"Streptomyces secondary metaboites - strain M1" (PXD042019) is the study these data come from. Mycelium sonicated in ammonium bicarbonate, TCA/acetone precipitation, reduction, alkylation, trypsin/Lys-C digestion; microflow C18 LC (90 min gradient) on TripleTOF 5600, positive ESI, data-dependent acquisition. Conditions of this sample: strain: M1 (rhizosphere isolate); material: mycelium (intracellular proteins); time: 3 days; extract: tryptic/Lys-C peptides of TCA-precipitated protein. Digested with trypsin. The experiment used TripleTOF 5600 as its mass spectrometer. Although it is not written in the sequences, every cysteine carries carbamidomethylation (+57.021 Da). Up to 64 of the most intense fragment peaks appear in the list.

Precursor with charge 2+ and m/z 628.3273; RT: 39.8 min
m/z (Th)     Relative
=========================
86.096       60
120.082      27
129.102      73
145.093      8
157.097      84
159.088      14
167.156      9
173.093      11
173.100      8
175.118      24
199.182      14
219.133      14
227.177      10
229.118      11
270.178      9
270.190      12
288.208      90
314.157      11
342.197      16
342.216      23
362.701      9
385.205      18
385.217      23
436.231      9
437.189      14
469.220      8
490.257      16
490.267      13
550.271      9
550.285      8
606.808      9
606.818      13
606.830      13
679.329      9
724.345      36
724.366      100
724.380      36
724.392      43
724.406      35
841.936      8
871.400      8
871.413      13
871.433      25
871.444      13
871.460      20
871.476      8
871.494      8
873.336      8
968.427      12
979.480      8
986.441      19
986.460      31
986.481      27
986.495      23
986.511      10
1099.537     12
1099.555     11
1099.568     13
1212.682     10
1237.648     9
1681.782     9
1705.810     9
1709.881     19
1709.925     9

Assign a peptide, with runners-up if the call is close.
1. [Carbamyl]-ILDFPHSDLR (prob. 90%)

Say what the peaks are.
86.096: L/I immonium; 120.082: F immonium; 129.102: a1; 157.097: b1; 175.118: y1; 229.118: int(LD); 270.178: b2; 270.190: y2-H2O; 288.208: y2; 385.205: b3; 385.217: y3-H2O; 436.231: y7²⁺; 469.220: int(FPHS); 490.257: y4; 550.285: y9²⁺; 724.380: y6; 871.444: y7; 986.460: y8; 1099.555: y9

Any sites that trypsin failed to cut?
No missed cleavages.

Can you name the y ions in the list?
y1, y2, y4, y6, y7, y8 and y9.

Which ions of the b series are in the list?
b1, b2 and b3.

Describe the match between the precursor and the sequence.
The m/z should be 628.3251 in theory, so the error is +3.5 ppm.